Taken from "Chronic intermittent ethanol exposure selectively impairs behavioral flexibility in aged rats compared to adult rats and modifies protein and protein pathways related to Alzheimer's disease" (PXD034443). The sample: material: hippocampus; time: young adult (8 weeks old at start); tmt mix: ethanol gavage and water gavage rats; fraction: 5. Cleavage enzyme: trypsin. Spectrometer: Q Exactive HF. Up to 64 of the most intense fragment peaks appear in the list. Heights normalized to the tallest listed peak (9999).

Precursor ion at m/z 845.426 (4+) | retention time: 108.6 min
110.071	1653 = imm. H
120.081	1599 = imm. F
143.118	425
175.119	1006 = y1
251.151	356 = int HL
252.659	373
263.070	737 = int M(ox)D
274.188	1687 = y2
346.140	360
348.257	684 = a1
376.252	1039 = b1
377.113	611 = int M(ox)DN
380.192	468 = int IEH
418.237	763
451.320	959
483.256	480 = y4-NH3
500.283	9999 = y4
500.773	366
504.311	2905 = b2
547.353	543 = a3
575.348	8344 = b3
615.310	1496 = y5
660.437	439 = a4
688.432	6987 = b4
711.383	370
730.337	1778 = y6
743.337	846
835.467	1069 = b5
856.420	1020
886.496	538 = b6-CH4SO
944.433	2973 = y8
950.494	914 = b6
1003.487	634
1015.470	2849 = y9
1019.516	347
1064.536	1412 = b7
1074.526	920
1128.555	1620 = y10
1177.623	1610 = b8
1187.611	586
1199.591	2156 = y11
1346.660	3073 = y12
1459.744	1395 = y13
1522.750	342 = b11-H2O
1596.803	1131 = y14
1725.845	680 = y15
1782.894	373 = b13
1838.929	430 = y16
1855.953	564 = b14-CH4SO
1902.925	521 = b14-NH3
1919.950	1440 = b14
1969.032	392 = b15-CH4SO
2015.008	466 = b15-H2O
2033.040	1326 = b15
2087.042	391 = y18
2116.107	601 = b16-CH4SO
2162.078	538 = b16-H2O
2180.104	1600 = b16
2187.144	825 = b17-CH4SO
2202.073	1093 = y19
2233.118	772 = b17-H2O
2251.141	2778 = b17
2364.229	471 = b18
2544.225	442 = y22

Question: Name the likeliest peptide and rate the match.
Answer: (tmtpro)-AQALM(ox)DNIDTFIEHLFALAVDDDPEVR
Estimated probability: 0.99